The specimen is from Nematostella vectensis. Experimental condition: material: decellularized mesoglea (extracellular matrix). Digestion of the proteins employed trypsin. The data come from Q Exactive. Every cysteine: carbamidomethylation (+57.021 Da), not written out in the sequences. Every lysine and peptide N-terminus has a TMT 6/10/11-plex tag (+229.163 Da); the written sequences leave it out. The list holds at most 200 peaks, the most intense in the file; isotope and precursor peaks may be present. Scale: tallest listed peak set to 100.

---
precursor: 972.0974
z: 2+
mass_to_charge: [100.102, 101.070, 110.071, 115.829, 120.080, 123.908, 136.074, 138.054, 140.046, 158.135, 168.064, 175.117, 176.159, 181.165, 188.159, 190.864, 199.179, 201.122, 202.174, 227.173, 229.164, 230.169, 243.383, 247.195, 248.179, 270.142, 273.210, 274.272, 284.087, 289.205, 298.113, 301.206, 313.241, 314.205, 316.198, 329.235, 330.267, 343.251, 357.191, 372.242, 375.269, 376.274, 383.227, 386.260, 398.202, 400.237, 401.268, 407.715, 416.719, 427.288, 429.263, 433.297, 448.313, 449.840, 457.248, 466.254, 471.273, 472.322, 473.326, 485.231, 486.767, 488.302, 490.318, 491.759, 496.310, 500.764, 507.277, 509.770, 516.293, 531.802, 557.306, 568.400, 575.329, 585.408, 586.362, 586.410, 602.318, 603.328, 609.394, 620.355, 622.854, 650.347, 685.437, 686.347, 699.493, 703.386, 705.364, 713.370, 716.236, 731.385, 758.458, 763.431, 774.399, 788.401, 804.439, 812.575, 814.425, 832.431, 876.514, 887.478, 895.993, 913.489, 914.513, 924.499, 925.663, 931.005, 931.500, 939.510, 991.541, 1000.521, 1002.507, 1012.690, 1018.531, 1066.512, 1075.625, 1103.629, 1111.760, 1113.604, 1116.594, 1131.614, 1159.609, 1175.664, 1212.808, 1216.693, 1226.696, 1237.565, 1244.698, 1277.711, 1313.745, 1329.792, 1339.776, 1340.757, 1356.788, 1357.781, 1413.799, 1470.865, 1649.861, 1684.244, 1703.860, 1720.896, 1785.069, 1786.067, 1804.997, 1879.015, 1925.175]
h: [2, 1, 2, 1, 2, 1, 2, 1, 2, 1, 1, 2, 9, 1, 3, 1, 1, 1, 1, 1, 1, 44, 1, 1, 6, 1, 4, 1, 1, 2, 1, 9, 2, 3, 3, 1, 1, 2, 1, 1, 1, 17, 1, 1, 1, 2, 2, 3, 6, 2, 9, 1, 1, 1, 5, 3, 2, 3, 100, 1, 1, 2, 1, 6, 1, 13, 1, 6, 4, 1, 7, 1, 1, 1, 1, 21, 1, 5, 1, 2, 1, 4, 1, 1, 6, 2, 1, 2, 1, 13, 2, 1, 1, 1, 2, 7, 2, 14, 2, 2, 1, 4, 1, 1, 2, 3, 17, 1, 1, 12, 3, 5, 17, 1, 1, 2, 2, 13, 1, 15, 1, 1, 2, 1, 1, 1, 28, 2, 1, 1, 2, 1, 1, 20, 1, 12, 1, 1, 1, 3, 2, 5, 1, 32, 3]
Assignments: immonium Q = 101.07, internal IL-CO = 199.18, internal TV = 201.12, internal IL = 227.17, intact tag = 230.17, a1+ = 273.21, b1+ = 301.21, internal SIL = 314.21, y1+ = 376.27, a2+ = 401.27, internal SILI = 427.29, b2+ = 429.26, y2+ = 473.33, a3+ = 488.30, b3+ = 516.29, y3-H2O+ = 568.40, a4+ = 575.33, y3+ = 586.41, b4+ = 603.33, y4+ = 699.49, a5+ = 703.39, b5-H2O+ = 713.37, b5+ = 731.39, a6+ = 804.44, y5+ = 812.58, b6-H2O+ = 814.43, b6+ = 832.43, b7-H2O+ = 913.49, y6+ = 925.66, b7+ = 931.50, b8-H2O+ = 1000.52, y7+ = 1012.69, b8+ = 1018.53, y8+ = 1111.76, b9-H2O+ = 1113.60, b9+ = 1131.61, y9+ = 1212.81, b10-H2O+ = 1226.70, b10+ = 1244.70, a11+ = 1329.79, b11-H2O+ = 1339.78, b11-NH3+ = 1340.76, b11+ = 1357.78, b12+ = 1470.87
Possible sequences:
  AQSSQTVSILILPK - confident
Mods: only the fixed ones
Chemical formula: C82[13C]8H157N19[15N]2O25
Mass error: -3.4 ppm
Share of listed intensity explained: 66%
Cleavages seen: 13 of 13
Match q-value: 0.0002
Species: Nematostella vectensis
Neutral mass: 1942.180 Da
Residues whose order the peaks leave open: none